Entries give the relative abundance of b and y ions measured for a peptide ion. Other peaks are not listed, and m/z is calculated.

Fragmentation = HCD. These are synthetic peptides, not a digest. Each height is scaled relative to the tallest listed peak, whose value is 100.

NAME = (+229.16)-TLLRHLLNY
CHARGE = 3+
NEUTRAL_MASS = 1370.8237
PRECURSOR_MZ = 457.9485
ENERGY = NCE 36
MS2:
182.081 = 24.0 "y1"
296.124 = 7.0 "y2"
331.218 = 9.0 "b1"
357.247 = 47.0 "b4(2+)"
425.777 = 100.0 "b5(2+)"
444.302 = 16.0 "b2"
482.319 = 92.0 "b6(2+)"
538.861 = 36.0 "b7(2+)"
557.386 = 12.0 "b3"
595.882 = 37.0 "b8(2+)"
713.487 = 23.0 "b4"
850.546 = 7.0 "b5"
963.630 = 6.0 "b6"

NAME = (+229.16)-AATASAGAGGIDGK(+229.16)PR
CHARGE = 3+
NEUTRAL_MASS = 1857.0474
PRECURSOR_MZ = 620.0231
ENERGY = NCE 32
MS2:
175.119 = 3.0 "y1"
272.172 = 6.0 "y2"
301.207 = 9.0 "b1"
343.729 = 100.0 "y4(2+)"
372.244 = 5.0 "b2"
401.243 = 3.0 "y5(2+)"
457.785 = 2.0 "y6(2+)"
473.292 = 4.0 "b3"
486.295 = 3.0 "y7(2+)"
514.806 = 7.0 "y8(2+)"
544.329 = 7.0 "b4"
550.325 = 4.0 "y9(2+)"
578.835 = 6.0 "y10(2+)"
631.361 = 8.0 "b5"
657.870 = 7.0 "y12(2+)"
686.451 = 9.0 "y4"
693.389 = 6.0 "y13(2+)"
702.398 = 6.0 "b6"
743.912 = 10.0 "y14(2+)"
759.420 = 11.0 "b7"
779.431 = 18.0 "y15(2+)"
793.949 = 14.0 "b14(2+)"
801.478 = 8.0 "y5"
830.457 = 7.0 "b8"
842.475 = 6.0 "b15(2+)"
887.478 = 3.0 "b9"
914.562 = 1.0 "y6"
944.500 = 9.0 "b10"
971.584 = 3.0 "y7"
1028.605 = 7.0 "y8"
1057.584 = 1.0 "b11"
1099.642 = 2.0 "y9"
1156.664 = 3.0 "y10"
1172.611 = 29.0 "b12"
1314.733 = 1.0 "y12"

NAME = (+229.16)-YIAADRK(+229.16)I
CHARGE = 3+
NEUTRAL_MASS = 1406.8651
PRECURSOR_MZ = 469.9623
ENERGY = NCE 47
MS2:
132.102 = 4.0 "y1"
323.234 = 22.0 "y3(2+)"
393.234 = 100.0 "b1"
451.785 = 4.0 "y6(2+)"
460.264 = 6.0 "b6(2+)"
489.360 = 29.0 "y2"
506.318 = 68.0 "b2"
508.327 = 10.0 "y7(2+)"
577.355 = 53.0 "b3"
648.392 = 13.0 "b4"
763.419 = 19.0 "b5"
831.525 = 4.0 "y5"
902.562 = 9.0 "y6"
919.520 = 3.0 "b6"

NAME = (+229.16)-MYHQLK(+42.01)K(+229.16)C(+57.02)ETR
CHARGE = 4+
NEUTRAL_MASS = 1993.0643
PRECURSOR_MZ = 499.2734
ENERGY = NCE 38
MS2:
175.119 = 21.0 "y1"
276.167 = 49.0 "y2"
331.170 = 22.0 "b3(2+)"
361.211 = 49.0 "b1"
395.199 = 41.0 "b4(2+)"
405.209 = 4.0 "y3"
445.254 = 1.0 "y8(3+)"
451.741 = 4.0 "b5(2+)"
461.753 = 30.0 "y5(2+)"
477.285 = 6.0 "b7(3+)"
490.940 = 7.0 "y9(3+)"
524.274 = 100.0 "b2"
530.628 = 3.0 "b8(3+)"
536.794 = 3.0 "b6(2+)"
545.294 = 2.0 "y10(3+)"
546.805 = 53.0 "y6(2+)"
565.240 = 12.0 "y4"
573.642 = 4.0 "b9(3+)"
603.347 = 71.0 "y7(2+)"
607.325 = 8.0 "b10(3+)"
661.333 = 37.0 "b3"
667.377 = 43.0 "y8(2+)"
735.906 = 4.0 "y9(2+)"
789.392 = 3.0 "b4"
817.438 = 4.0 "y10(2+)"
902.476 = 2.0 "b5"

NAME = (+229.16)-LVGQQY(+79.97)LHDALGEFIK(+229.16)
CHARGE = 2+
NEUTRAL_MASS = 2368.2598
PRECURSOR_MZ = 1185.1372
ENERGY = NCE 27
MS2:
343.254 = 64.0 "b1"
376.276 = 100.0 "y1"
442.323 = 59.0 "b2"
489.360 = 28.0 "y2"
499.344 = 18.0 "b3"
627.403 = 25.0 "b4"
636.428 = 40.0 "y3"
755.461 = 17.0 "b5"
822.492 = 54.0 "y5"
867.427 = 5.0 "b13(2+)"
935.576 = 20.0 "y6"
964.479 = 19.0 "y14(2+)"
997.503 = 19.0 "b15(2+)"
998.491 = 19.0 "b6"
1006.613 = 88.0 "y7"
1014.014 = 32.0 "y15(2+)"
1111.575 = 32.0 "b7"
1121.640 = 28.0 "y8"
1248.634 = 16.0 "b8"
1258.699 = 27.0 "y9"
1363.661 = 58.0 "b9"
1371.783 = 8.0 "y10"
1434.698 = 10.0 "b10"
1547.782 = 16.0 "b11"
1733.846 = 11.0 "b13"
1927.952 = 15.0 "y14"
1993.999 = 16.0 "b15"

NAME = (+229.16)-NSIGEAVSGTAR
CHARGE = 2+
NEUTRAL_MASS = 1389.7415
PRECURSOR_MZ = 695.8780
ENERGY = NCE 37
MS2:
175.119 = 64.0 "y1"
246.156 = 11.0 "y2"
344.213 = 53.0 "b1"
347.204 = 4.0 "y3"
404.225 = 14.0 "y4"
431.245 = 70.0 "b2"
491.257 = 17.0 "y5"
544.329 = 40.0 "b3"
590.326 = 12.0 "y6"
601.351 = 27.0 "b4"
661.363 = 54.0 "y7"
730.393 = 83.0 "b5"
790.405 = 10.0 "y8"
801.430 = 100.0 "b6"
847.427 = 63.0 "y9"
900.499 = 40.0 "b7"
960.511 = 30.0 "y10"
987.531 = 14.0 "b8"
1044.552 = 11.0 "b9"
1047.543 = 41.0 "y11"
1145.600 = 9.0 "b10"
1216.637 = 23.0 "b11"

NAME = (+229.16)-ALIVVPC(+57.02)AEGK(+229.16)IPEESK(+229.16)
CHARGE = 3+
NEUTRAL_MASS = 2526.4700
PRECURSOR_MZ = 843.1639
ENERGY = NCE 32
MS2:
301.207 = 32.0 "b1"
376.276 = 9.0 "y1"
409.727 = 3.0 "y5(2+)"
414.291 = 48.0 "b2"
463.308 = 18.0 "y2"
466.269 = 1.0 "y6(2+)"
527.375 = 54.0 "b3"
592.350 = 11.0 "y3"
626.444 = 61.0 "b4"
644.897 = 5.0 "y7(2+)"
673.408 = 37.0 "y8(2+)"
721.393 = 2.0 "y4"
725.512 = 76.0 "b5"
737.930 = 6.0 "y9(2+)"
773.448 = 7.0 "y10(2+)"
798.981 = 47.0 "b11(2+)"
818.446 = 99.0 "y5"
853.463 = 3.0 "y11(2+)"
855.523 = 72.0 "b12(2+)"
901.990 = 100.0 "y12(2+)"
931.530 = 11.0 "y6"
951.524 = 24.0 "y13(2+)"
968.571 = 3.0 "b14(2+)"
1001.058 = 23.0 "y14(2+)"
1033.092 = 5.0 "b15(2+)"
1057.600 = 10.0 "y15(2+)"
1076.608 = 1.0 "b16(2+)"
1114.142 = 9.0 "y16(2+)"
1182.675 = 4.0 "b9"
1345.809 = 2.0 "y8"

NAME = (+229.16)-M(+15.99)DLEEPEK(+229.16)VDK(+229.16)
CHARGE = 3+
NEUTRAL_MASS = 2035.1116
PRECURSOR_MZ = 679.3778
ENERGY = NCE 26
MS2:
376.276 = 71.0 "y1"
377.206 = 7.0 "b1"
474.318 = 37.0 "y4(2+)"
491.303 = 14.0 "y2"
492.233 = 30.0 "b2"
587.366 = 100.0 "y6(2+)"
590.371 = 11.0 "y3"
605.317 = 5.0 "b3"
651.887 = 24.0 "y7(2+)"
716.408 = 7.0 "y8(2+)"
723.881 = 7.0 "b8(2+)"
734.359 = 13.0 "b4"
772.950 = 30.0 "y9(2+)"
830.464 = 9.0 "y10(2+)"
863.402 = 30.0 "b5"
1089.497 = 7.0 "b7"
1173.724 = 5.0 "y6"